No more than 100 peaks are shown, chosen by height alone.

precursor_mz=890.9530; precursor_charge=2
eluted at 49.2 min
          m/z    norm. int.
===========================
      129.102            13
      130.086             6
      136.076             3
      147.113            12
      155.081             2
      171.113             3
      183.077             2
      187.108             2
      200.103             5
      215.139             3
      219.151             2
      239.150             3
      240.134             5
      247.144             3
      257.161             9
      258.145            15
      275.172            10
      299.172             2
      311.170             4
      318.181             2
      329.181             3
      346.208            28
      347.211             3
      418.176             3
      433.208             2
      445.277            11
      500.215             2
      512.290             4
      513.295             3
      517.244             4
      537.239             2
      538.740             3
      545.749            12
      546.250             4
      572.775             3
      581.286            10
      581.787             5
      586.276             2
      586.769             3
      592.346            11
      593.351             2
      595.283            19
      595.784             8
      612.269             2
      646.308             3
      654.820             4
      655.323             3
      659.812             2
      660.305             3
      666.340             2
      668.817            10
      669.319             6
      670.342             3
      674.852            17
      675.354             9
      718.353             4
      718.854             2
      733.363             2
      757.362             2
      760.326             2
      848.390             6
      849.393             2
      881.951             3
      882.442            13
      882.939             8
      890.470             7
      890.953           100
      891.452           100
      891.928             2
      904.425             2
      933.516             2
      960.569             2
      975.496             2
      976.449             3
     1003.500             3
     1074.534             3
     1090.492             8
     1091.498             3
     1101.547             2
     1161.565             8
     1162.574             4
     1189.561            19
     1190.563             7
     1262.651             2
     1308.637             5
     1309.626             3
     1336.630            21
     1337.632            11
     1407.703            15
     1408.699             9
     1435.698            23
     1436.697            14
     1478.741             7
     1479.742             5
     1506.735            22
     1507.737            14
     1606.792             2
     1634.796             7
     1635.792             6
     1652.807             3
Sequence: LGFDGSRDQNVFVAQK
Certainty: 0.99
Molecular formula: C78H121N23O25
Theoretical neutral mass: 1779.8904 Da
Precursor mass error: +0.6 ppm
Explained intensity: 86%
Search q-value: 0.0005
From protein: Collagen alpha-3(VI) chain (COL6A3, P12111)
Location: 1841-1856
Precursor neutral mass: 1779.891 Da
Peak assignments:
* 129.102 = y1-H2O
* 130.086 = y1-NH3
* 147.113 = y1
* 171.113 = b2
* 200.103 = internal-AQ
* 219.151 = internal-VF-CO
* 247.144 = internal-VF
* 257.161 = y2-H2O
* 258.145 = y2-NH3
* 275.172 = y2
* 299.172 = internal-VAQ
* 318.181 = b3
* 329.181 = y3-NH3
* 346.208 = y3
* 347.211 = y3 13C
* 433.208 = b4
* 445.277 = y4
* 537.239 = b10-NH3^2+
* 545.749 = b10^2+
* 546.250 = b10^2+ 13C
* 586.276 = b11-H2O^2+
* 586.769 = b11-NH3^2+
* 592.346 = y5
* 593.351 = y5 13C
* 595.283 = b11^2+
* 595.784 = b11^2+ 13C
* 659.812 = b12-H2O^2+
* 660.305 = b12-NH3^2+
* 666.340 = y12-NH3^2+
* 668.817 = b12^2+
* 669.319 = b12^2+ 13C
* 674.852 = y12^2+
* 675.354 = y12^2+ 13C
* 718.353 = b13^2+
* 718.854 = b13^2+ 13C
* 733.363 = b7
* 848.390 = b8
* 849.393 = b8 13C
* 881.951 = parent-H2O^2+
* 882.442 = parent-NH3^2+
* 882.939 = parent-NH3^2+ 13C
* 890.953 = parent^2+
* 891.452 = parent^2+ 13C
* 933.516 = y8
* 976.449 = b9
* 1090.492 = b10
* 1091.498 = b10 13C
* 1161.565 = a11
* 1162.574 = a11 13C
* 1189.561 = b11
* 1190.563 = b11 13C
* 1308.637 = a12
* 1336.630 = b12
* 1337.632 = b12 13C
* 1407.703 = a13
* 1408.699 = a13 13C
* 1435.698 = b13
* 1436.697 = b13 13C
* 1478.741 = a14
* 1479.742 = a14 13C
* 1506.735 = b14
* 1507.737 = b14 13C
* 1606.792 = a15
* 1634.796 = b15
* 1635.792 = b15 13C

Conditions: Sample source (organism): Homo sapiens. Sample conditions: material: healthy skin; clinical group: healthy volunteer. The digest was prepared with trypsin. Instrument: Q Exactive, HCD.